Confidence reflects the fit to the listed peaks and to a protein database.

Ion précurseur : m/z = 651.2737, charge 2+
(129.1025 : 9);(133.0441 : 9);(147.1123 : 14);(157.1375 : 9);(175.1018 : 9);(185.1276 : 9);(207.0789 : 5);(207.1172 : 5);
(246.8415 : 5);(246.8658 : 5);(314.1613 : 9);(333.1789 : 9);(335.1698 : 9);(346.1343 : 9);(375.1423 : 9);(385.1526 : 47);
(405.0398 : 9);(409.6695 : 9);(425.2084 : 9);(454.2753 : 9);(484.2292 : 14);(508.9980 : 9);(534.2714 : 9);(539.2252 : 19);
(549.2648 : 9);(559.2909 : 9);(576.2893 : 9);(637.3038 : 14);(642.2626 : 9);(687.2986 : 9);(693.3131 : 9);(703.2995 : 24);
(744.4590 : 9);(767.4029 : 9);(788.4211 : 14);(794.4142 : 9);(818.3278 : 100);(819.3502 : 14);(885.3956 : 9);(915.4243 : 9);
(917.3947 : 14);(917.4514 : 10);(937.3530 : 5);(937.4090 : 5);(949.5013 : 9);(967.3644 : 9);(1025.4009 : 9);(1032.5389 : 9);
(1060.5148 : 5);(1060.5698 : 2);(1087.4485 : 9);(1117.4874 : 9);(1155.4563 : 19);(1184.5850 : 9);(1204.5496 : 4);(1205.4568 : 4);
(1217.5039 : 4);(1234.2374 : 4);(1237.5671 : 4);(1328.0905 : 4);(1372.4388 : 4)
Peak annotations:
| m/z | ion |
|---|---|
| 129.10 | y1-H2O+ |
| 133.04 | imm C(cam) |
| 147.11 | y1+ |
| 335.17 | y3+ |
| 385.15 | b3+ |
| 409.67 | y7++ |
| 484.23 | b4+ |
| 539.23 | y9++ |
| 642.26 | parent-H2O++ |
| 703.30 | y6+ |
| 818.33 | y7+ |
| 917.39 | y8+ |
| 967.36 | b8+ |
| 1155.46 | b10+ |
Best hit: [Gln->pyro-Glu]-QLC[Carbamidomethyl]VDAC[Carbamidomethyl]HGMK
Certainty: near certain, 99%
Mods: cyclisation to pyroglutamate on the N-terminus, carbamidomethylation on C3 and carbamidomethylation on C7 | Molecular formula: C52H84N16O17S3 | Theoretical neutral mass: 1300.5362 Da | Mass error: -2.6 ppm | Intensity explained: 45% | Observed mass: 1300.533 Da | Order not shown by the fragments: Q1-L2, A6-H8, G9-M10

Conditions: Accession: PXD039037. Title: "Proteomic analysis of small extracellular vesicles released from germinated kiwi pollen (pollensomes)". Organism of origin: Actinidia chinensis. Extracellular vesicles (pollensomes) were isolated from the medium of kiwi pollen germinated in vitro and profiled by proteomics. The aim was to characterise the vesicle proteome and its markers such as ALIX homolog. Experimental condition: material: extracellular vesicles from pollen; treatment: germinated pollen; medium: germination medium (10% sucrose, boric acid, calcium nitrate). Proteolysis: trypsin. Run on TripleTOF 6600.